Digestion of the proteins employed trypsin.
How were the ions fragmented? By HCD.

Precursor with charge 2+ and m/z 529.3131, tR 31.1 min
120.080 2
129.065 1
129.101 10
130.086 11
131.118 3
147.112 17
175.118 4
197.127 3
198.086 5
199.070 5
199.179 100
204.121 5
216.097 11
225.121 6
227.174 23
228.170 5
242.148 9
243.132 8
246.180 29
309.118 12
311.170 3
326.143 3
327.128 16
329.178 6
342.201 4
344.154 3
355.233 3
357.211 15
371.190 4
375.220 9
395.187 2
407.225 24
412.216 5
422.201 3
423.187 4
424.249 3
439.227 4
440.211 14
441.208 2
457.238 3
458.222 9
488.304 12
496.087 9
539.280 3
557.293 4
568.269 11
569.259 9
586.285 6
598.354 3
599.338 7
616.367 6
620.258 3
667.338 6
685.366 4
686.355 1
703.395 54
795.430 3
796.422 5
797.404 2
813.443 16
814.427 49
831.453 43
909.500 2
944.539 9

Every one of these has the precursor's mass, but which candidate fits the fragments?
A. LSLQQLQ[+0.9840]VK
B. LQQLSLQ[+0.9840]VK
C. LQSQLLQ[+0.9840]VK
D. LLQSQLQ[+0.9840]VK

D, LLQSQLQ[+0.9840]VK. Matching the b and y ions to the spectrum gives 6 for A, 6 for B, 8 for C and 10 for D.

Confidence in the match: very high
Assignments: 129.10 (y1-H2O), 130.09 (y1-NH3), 147.11 (y1), 198.09 (internal QS-H2O), 199.18 (a2), 216.10 (internal QS), 227.17 (b2), 228.17 (y2-H2O), 242.15 (internal LQ), 243.13 (internal LQ[+0.9840]), 246.18 (y2), 311.17 (internal LQS-H2O), 326.14 (internal QSQ-H2O), 329.18 (internal LQS), 342.20 (internal LQ[+0.9840]V), 344.15 (internal QSQ), 355.23 (b3), 357.21 (y3-H2O), 371.19 (internal QLQ[+0.9840]), 375.22 (y3), 407.23 (y7-H2O 2+), 424.25 (b4-H2O), 457.24 (internal LQSQ), 458.22 (internal SQLQ[+0.9840]), 488.30 (y4), 599.34 (y5-NH3), 616.37 (y5), 703.40 (y6), 813.44 (y7-H2O), 814.43 (y7-NH3), 831.45 (y7), 944.54 (y8)